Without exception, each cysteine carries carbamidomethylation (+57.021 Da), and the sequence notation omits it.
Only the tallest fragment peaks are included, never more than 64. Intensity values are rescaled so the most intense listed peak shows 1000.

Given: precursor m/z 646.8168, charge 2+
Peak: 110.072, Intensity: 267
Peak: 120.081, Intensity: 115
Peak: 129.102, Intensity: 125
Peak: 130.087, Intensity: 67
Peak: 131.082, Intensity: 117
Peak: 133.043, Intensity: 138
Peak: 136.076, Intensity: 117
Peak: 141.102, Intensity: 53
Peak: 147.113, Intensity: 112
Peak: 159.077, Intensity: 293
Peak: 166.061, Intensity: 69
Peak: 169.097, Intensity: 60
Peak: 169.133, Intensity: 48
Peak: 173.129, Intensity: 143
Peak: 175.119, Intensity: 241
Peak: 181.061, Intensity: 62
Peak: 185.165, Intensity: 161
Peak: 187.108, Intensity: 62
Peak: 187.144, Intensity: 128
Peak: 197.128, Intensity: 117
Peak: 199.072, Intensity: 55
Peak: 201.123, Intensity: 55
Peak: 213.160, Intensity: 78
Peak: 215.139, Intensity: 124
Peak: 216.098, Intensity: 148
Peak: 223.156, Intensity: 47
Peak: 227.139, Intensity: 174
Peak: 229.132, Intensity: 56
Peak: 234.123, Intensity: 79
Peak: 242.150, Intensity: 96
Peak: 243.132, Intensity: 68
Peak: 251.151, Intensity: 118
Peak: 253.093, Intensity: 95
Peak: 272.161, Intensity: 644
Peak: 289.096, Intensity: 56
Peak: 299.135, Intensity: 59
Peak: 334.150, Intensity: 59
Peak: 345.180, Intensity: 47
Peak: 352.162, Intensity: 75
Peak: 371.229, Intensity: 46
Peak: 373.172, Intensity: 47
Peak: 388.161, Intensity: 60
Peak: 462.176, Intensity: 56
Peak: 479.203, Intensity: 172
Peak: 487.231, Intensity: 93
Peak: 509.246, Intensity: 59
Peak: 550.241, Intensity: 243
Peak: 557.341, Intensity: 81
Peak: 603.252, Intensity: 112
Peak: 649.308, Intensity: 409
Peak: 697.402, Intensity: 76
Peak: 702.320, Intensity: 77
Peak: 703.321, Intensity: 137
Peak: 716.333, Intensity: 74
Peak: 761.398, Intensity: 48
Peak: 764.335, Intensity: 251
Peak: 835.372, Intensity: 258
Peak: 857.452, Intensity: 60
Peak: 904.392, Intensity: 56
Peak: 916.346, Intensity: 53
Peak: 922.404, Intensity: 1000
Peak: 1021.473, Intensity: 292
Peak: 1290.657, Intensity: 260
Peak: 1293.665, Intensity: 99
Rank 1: SALVSADVAGCSR [high]
Modified residues: only the fixed ones; Theoretical neutral mass: 1291.6190 Da; Protein: Cullin-associated NEDD8-dissociated protein 1 (LOC118274220, A0A2H1WDM1); Position in protein: 773-785; Precursor neutral mass: 1291.619 Da; Termini: one end was not made by the enzyme; Order not fixed by the main ion series: S1-A2, G10-S12
Ions assigned: 175.119 -> y1; 479.203 -> y4; 550.241 -> y5; 649.308 -> y6; 764.335 -> y7; 835.372 -> y8; 922.404 -> y9; 1021.473 -> y10; 159.077 -> b2; 272.161 -> b3; 371.229 -> b4; 462.176 -> y4-NH3; 904.392 -> y9-H2O; 131.082 -> a2; 169.097 -> internal VS-H2O; 185.165 -> internal LV-CO; 187.108 -> internal VS; 213.160 -> internal LV; 289.096 -> internal AGC; 373.172 -> internal VSAD; 133.043 -> imm(C(cam))

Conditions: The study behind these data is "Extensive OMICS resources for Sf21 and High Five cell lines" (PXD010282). Species listed for the study: Spodoptera frugiperda and Trichoplusia ni. Sample conditions: strain: Sf21; material: cells; extract: tryptic peptides, high pH reversed-phase prefractionated; method: MaxQuant Andromeda peak list, HCD FTMS. Cleaved with trypsin. Fragment peaks have been charge-reduced to 1+ wherever their charge could be determined.